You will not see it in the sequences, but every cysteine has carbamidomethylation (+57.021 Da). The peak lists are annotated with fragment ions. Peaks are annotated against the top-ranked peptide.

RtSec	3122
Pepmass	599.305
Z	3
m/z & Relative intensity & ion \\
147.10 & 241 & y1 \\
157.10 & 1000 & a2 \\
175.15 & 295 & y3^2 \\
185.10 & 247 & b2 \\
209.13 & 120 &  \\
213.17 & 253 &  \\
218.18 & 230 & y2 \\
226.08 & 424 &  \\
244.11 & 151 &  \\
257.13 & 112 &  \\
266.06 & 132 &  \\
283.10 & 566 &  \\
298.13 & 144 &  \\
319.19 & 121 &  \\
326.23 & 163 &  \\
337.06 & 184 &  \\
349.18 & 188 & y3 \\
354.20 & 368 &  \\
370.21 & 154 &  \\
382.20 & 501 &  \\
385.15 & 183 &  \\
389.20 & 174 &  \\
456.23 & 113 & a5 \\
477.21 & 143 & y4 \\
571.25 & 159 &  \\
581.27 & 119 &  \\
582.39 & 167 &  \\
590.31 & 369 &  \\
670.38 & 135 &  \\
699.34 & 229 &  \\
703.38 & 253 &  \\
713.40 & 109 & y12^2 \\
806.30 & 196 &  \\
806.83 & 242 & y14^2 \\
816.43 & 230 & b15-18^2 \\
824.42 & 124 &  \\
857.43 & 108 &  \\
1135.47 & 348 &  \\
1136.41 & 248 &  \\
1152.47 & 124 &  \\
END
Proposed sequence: ALGELRQDGTYDKMAK (probable, 90%)
PTMs: none | Molecular formula: C76H126N22O26S | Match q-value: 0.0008 | Protein: Lysine/arginine/ornithine-binding periplasmic protein (argT, P09551) | Organism: Escherichia coli | Observed mass: 1794.893 Da

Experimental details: organism=Escherichia coli. Sample conditions: material: cells. Digestion of the proteins employed trypsin. Instrument of acquisition: Orbitrap Fusion Lumos. Fragment m/z values are accurate only to about 0.5.